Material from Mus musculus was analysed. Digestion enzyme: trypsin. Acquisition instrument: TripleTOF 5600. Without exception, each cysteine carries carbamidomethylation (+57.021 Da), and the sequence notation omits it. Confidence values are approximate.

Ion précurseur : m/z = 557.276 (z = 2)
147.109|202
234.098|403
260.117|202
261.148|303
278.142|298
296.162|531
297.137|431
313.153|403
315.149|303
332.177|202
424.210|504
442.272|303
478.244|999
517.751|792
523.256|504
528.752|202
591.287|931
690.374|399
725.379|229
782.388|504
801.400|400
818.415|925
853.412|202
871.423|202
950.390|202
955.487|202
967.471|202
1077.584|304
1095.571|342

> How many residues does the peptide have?
Peptide length = 10 residues.

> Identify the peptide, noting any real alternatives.
GTHQVMQANK, 99%

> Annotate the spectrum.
{"478.244": "y8^2", "523.256": "b5", "591.287": "y5", "690.374": "y6", "801.400": "y7-NH3", "818.415": "y7", "853.412": "b8", "955.487": "y8"}